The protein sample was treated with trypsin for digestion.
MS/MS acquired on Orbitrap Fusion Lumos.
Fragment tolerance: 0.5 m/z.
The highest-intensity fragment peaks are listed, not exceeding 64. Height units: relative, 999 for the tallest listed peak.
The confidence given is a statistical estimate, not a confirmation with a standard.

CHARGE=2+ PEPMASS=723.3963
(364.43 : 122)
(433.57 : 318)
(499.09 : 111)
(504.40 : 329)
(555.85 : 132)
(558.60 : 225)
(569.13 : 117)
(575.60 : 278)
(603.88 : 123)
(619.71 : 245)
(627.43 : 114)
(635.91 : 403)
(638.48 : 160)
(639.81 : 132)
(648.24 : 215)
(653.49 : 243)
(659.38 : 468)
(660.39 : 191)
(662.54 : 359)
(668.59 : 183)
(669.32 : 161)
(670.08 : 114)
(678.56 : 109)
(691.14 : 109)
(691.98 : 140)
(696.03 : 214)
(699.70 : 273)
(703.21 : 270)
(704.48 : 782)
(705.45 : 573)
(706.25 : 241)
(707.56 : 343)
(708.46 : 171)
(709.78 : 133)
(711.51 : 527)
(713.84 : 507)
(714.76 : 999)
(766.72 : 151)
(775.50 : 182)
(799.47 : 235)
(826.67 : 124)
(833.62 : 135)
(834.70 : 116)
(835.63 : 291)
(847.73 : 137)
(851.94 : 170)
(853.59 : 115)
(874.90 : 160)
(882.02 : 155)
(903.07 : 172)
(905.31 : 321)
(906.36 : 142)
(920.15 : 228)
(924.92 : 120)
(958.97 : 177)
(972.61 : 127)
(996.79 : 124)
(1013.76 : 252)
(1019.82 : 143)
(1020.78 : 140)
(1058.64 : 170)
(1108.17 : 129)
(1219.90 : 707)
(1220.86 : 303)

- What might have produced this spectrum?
  IISLDELSAAANTK (very high)

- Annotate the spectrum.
  y4 = 433.57 | y5 = 504.40 | y6 = 575.60 | b6-H2O = 653.49 | y7 = 662.54 | prec-H2O++ = 714.76 | b7-H2O = 766.72 | y8 = 775.50 | b8-H2O = 853.59 | b10 = 1013.76 | y10 = 1019.82 | y12 = 1219.90 | y12 isotope = 1220.86